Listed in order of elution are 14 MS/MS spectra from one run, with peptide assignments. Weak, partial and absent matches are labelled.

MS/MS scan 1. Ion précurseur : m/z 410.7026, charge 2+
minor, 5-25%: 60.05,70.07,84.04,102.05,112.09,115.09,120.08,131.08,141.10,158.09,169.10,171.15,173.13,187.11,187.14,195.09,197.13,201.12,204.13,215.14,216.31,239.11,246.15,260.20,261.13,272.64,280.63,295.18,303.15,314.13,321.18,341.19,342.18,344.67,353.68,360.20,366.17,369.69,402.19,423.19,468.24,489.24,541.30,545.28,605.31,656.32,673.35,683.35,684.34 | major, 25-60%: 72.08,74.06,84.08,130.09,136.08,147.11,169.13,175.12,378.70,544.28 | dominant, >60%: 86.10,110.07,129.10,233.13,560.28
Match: M[+15.9949]LAANER
Confidence in the match: 0.70
Fragment matches:
175.12 y1
489.24 y4
560.28 y5
673.35 y6
261.13 b2
158.09 y1-NH3
197.13 b2-CH4SO
233.13 a2
378.70 p-CH4SO++
402.19 p-NH3++
84.04 imm. E-H2O
86.10 imm. L/I
102.05 imm. E
112.09 imm. R-NH3

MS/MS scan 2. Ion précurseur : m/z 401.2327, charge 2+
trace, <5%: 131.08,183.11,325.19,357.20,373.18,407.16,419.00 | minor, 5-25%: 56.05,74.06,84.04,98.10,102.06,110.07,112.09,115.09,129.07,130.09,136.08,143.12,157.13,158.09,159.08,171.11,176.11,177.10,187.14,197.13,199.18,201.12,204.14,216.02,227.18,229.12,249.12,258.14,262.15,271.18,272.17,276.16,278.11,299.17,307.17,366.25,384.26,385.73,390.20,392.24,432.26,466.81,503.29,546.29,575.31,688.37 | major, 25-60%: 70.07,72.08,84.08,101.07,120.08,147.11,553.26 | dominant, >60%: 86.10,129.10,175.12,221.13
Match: LGQAVASR
Confidence in the match: 0.75
Fragment matches:
175.12 y1
262.15 y2
432.26 y4
503.29 y5
688.37 y7
171.11 b2
299.17 b3
158.09 y1-NH3
307.17 y6-H2O++
143.12 a2
271.18 a3
258.14 internal VAS
72.08 imm. V
84.04 imm. Q-NH3
86.10 imm. L/I
101.07 imm. Q
112.09 imm. R-NH3

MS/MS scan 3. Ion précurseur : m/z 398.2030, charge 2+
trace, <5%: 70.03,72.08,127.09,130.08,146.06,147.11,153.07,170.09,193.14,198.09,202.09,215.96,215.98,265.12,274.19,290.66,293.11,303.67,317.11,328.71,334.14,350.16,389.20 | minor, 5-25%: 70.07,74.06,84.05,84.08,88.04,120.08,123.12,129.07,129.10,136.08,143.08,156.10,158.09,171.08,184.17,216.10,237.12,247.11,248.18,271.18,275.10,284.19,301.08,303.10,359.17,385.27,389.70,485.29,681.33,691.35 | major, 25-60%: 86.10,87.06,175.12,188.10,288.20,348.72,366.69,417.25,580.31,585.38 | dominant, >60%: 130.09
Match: not identified

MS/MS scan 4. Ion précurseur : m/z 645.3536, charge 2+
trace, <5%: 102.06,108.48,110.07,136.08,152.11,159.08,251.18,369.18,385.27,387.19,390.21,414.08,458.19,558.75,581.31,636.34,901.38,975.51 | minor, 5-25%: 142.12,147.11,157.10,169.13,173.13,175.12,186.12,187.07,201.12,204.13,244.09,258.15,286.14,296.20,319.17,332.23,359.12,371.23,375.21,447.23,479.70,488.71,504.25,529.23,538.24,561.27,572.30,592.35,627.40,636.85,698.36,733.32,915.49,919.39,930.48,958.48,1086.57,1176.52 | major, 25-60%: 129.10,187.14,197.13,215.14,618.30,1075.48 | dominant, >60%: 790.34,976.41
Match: AFRPPEPYKGK
Confidence in the match: 0.90
Mods: none | Formula: C61H92N16O15 | Precursor error: -0.1 ppm | Cleavages seen: 5 of 10 | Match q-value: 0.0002
Fragment matches:
147.11 y1
204.13 y2
332.23 y3
592.35 y5
915.49 y8
375.21 b3
698.36 b6
958.48 b8
1086.57 b9
572.30 b10++
129.10 y1-H2O
186.12 y2-H2O
930.48 a8
636.34 p-H2O++
636.85 p-NH3++
102.06 imm. E
136.08 imm. Y

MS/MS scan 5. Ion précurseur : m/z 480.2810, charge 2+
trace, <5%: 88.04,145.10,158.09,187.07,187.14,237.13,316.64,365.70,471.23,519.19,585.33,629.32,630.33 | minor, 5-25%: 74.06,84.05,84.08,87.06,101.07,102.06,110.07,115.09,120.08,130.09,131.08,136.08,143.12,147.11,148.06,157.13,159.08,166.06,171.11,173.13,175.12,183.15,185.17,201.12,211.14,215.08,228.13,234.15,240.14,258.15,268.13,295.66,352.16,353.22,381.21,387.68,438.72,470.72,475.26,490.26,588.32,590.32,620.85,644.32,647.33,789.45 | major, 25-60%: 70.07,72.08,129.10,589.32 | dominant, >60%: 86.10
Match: VASLVGAQSK
Confidence in the match: 0.99
Mods: none | Formula: C41H74N12O14 | Precursor error: +2.8 ppm | Cleavages seen: 5 of 9 | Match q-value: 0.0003
Fragment matches:
147.11 y1
234.15 y2
490.26 y5
789.45 y8
171.11 b2
258.15 b3
129.10 y1-H2O
130.09 y1-NH3
240.14 b3-H2O
353.22 b4-H2O
143.12 a2
228.13 internal VGA
72.08 imm. V
84.05 imm. Q-NH3
84.08 imm. K-NH3
86.10 imm. L/I
101.07 imm. Q

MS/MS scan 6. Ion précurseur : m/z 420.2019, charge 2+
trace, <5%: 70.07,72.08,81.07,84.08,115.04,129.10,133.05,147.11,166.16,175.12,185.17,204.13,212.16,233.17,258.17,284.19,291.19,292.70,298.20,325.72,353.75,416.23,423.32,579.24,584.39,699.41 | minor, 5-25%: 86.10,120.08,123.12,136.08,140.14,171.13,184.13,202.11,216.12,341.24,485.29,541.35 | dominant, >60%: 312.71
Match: LFMEDGK
Confidence in the match: 0.90
Mods: none | Formula: C37H58N8O12S | Precursor error: -0.3 ppm | Cleavages seen: 3 of 6 | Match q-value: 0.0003
Fragment matches:
147.11 y1
204.13 y2
579.24 y5
129.10 y1-H2O
233.17 a2
84.08 imm. K-NH3
86.10 imm. L/I
120.08 imm. F

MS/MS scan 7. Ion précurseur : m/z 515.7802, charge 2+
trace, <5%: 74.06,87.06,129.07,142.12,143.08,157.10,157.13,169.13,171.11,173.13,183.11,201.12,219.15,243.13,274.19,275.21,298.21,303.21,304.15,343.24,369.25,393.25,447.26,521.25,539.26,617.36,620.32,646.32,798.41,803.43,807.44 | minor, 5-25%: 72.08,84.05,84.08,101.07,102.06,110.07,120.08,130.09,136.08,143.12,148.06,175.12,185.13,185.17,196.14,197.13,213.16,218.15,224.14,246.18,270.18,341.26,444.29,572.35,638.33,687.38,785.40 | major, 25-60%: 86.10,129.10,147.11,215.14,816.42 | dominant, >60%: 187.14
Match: TLEDQGLVR
Confidence in the match: 0.99
Mods: none | Formula: C43H75N13O16 | Precursor error: +0.4 ppm | Cleavages seen: 6 of 8 | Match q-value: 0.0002
Fragment matches:
175.12 y1
274.19 y2
444.29 y4
572.35 y5
687.38 y6
816.42 y7
215.14 b2
798.41 y7-H2O
197.13 b2-H2O
74.06 a1
187.14 a2
143.12 internal GL-CO
171.11 internal GL
185.17 internal LV-CO
213.16 internal LV
243.13 internal LE
270.18 internal GLV
72.08 imm. V
84.05 imm. E-H2O
86.10 imm. L/I
101.07 imm. Q
102.06 imm. E

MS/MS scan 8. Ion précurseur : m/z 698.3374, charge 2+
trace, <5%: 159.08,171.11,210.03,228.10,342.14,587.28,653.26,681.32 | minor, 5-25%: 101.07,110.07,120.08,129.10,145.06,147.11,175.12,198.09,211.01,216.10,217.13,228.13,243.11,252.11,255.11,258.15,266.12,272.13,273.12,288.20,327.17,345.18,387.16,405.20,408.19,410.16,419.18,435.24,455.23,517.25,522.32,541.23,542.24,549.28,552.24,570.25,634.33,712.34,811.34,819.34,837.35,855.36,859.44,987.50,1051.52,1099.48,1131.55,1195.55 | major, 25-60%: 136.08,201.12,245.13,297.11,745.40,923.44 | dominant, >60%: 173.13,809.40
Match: SIGSQNPYNM[+15.9949]IR
Confidence in the match: 0.99
Mods: oxidation on M10 | Formula: C58H94N18O20S | Precursor error: -0.7 ppm | Cleavages seen: 10 of 11 | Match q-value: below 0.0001
Fragment matches:
175.12 y1
288.20 y2
435.24 y3
549.28 y4
712.34 y5
809.40 y6
405.20 y6++
923.44 y7
1195.55 y10
201.12 b2
258.15 b3
345.18 b4
587.28 b6
745.40 y6-CH4SO
859.44 y7-CH4SO
987.50 y8-CH4SO
1131.55 y10-CH4SO
327.17 b4-H2O
455.23 b5-H2O
570.25 b6-NH3
173.13 a2
145.06 internal GS
171.11 internal IG
198.09 internal SQ-H2O
216.10 internal SQ
243.11 internal QN
255.11 internal GSQ-H2O
273.12 internal GSQ
387.16 internal GSQN
101.07 imm. Q
136.08 imm. Y

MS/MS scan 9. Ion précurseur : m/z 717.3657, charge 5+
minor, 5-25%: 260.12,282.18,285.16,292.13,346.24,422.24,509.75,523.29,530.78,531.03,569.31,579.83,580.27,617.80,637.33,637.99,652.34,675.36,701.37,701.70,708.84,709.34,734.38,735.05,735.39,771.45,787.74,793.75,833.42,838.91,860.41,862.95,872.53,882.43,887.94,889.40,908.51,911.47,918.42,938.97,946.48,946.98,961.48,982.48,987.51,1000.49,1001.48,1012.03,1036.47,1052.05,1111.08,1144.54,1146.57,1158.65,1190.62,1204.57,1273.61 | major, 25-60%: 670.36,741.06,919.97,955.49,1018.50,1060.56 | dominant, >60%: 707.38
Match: TPPAGVFYQGWSATPIANGSLGHDIHHPRGDAKK
Confidence in the match: 0.95
Mods: none | Formula: C161H240N48O46 | Precursor error: +0.1 ppm | Cleavages seen: 17 of 33 | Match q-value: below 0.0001
Fragment matches:
346.24 y3
771.45 y7
908.51 y8
1158.65 y10
579.83 y10++
734.38 y13++
862.95 y16++
919.97 y17++
955.49 y18++
1012.03 y19++
1060.56 y20++
707.38 y20+++
1111.08 y21++
741.06 y21+++
793.75 y23+++
523.29 b6
670.36 b7
833.42 b8
961.48 b9
1018.50 b10
1204.57 b11
911.47 y17-NH3++
946.48 y18-H2O++
946.98 y18-NH3++
1052.05 y20-NH3++
652.34 b7-H2O
1000.49 b10-H2O
1001.48 b10-NH3
1273.61 b12-H2O
1146.57 b23-H2O++
260.12 internal SAT
282.18 internal PIA
292.13 internal YQ
422.24 internal PPAGV
569.31 internal PPAGVF

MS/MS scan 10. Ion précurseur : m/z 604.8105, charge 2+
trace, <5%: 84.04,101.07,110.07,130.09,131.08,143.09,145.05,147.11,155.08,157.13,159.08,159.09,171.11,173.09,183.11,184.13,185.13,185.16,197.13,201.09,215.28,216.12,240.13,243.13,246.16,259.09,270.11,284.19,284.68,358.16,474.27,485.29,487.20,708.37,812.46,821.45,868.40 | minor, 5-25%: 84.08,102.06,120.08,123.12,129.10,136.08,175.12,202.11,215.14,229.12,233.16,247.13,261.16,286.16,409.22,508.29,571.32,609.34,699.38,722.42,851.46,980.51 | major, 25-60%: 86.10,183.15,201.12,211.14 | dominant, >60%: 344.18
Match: EVEELSYAIR
Confidence in the match: 0.30
Alternatives: VEELETYLGR 0.25
More than one peptide fits the precursor and some of the fragments.
Fragment matches (best match):
175.12 y1
609.34 y5
722.42 y6
851.46 y7
980.51 y8
229.12 b2
358.16 b3
487.20 b4
102.06 a1
201.12 a2
84.04 imm. E-H2O
86.10 imm. L/I
136.08 imm. Y
Looks chimeric with: ELADAEKEILGAPGLER, charge 3, m/z 604.32; its peaks: b2 243.13, y4 474.27, y5 571.32, y7 699.38, y8 812.46

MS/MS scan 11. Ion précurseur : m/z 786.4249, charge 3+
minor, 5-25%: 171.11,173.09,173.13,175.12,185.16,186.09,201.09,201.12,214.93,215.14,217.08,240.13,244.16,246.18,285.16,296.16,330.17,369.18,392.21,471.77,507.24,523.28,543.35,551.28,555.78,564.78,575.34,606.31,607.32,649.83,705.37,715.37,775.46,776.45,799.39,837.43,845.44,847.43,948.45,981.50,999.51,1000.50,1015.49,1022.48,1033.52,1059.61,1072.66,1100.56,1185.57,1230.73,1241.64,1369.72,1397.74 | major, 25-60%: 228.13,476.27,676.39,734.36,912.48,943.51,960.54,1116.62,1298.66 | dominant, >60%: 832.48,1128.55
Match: LDDVREALSEIGVQGVTVTEVK
Confidence in the match: 0.99
Mods: none | Formula: C101H173N27O37 | Precursor error: +1.8 ppm | Cleavages seen: 13 of 21 | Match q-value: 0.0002
Fragment matches:
246.18 y2
476.27 y4
575.34 y5
676.39 y6
775.46 y7
832.48 y8
960.54 y9
1059.61 y10
1116.62 y11
799.39 b7
912.48 b8
999.51 b9
1128.55 b10
564.78 b10++
1241.64 b11
1298.66 b12
649.83 b12++
1397.74 b13
943.51 y9-NH3
471.77 y9-H2O++
981.50 b9-H2O
555.78 b10-H2O++
201.12 a2
1100.56 a10
171.11 internal IG
173.09 internal EA-CO
186.09 internal QG
201.09 internal EA
217.08 internal SE
228.13 internal VQ
285.16 internal GVQ
330.17 internal LSE

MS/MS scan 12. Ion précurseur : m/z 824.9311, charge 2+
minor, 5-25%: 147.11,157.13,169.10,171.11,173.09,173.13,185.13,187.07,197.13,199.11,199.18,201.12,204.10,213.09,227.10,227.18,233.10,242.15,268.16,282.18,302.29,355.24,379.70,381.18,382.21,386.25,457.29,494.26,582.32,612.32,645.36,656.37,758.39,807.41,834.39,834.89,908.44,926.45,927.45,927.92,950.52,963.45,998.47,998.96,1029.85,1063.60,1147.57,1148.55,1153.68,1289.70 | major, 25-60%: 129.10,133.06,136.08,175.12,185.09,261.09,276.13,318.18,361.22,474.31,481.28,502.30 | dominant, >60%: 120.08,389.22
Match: MEVPEIYDGIIEIK
Confidence in the match: 0.90
Mods: none | Formula: C75H121N15O24S | Precursor error: +2.8 ppm | Cleavages seen: 5 of 13 | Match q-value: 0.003
Fragment matches:
147.11 y1
950.52 y8
1063.60 y9
1289.70 y11
645.36 y11++
261.09 b2
129.10 y1-H2O
233.10 a2
136.08 imm. Y

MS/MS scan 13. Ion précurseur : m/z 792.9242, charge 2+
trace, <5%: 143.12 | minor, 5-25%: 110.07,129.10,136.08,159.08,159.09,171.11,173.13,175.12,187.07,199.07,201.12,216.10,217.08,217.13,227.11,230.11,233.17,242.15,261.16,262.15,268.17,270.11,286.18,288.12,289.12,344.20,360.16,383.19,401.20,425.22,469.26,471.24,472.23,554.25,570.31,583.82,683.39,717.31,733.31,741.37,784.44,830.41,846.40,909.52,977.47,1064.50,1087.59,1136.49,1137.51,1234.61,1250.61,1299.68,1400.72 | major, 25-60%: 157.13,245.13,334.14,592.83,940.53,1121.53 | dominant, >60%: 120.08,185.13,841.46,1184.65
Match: IATDPFVGTLTFFR
Confidence in the match: 0.99
Mods: none | Formula: C76H113N17O20 | Precursor error: -0.6 ppm | Cleavages seen: 11 of 13 | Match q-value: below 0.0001
Fragment matches:
175.12 y1
469.26 y3
570.31 y4
683.39 y5
784.44 y6
841.46 y7
940.53 y8
1087.59 y9
1184.65 y10
592.83 y10++
1299.68 y11
1400.72 y12
185.13 b2
286.18 b3
401.20 b4
583.82 y10-H2O++
268.17 b3-H2O
383.19 b4-H2O
157.13 a2
159.08 internal GT
199.07 internal TD-H2O
217.08 internal TD
217.13 internal PF-CO
245.13 internal PF
270.11 internal ATD-H2O
288.12 internal ATD
344.20 internal PFV
360.16 internal DPF
120.08 imm. F

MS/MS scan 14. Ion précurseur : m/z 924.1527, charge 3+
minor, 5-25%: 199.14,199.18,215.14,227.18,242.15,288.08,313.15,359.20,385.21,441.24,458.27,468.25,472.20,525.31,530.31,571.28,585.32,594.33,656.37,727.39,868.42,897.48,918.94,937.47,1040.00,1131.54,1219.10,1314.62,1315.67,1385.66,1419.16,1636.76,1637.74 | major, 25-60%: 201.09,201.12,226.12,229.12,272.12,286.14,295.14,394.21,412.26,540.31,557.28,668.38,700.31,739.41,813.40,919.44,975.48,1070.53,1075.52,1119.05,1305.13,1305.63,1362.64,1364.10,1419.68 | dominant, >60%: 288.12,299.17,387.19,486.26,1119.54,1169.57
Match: ANILQQAGTSM[+15.9949]LAQANQTPQSVLSLLG
Confidence in the match: 0.90
Mods: oxidation on M11 | Formula: C117H200N34O41S | Precursor error: +1.1 ppm | Cleavages seen: 8 of 26 | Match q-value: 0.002
Fragment matches:
299.17 b3
412.26 b4
540.31 b5
668.38 b6
739.41 b7
897.48 b9
1131.54 b11
1315.67 b13
Looks chimeric with: TGEVVVAAELDGDVTSAELTVNHAEDSAVLEVC[+57.0215]HR, charge 4, m/z 923.95; its peaks: b3 288.12, b4 387.19, b5 486.26, y4 571.28, b6 585.32, b8 727.39, y6 813.40, y11 1314.62, y12 1385.66, y14 1636.76

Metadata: Protease: trypsin. The fragmentation method was HCD, and the measurements were made on Q Exactive HF-X.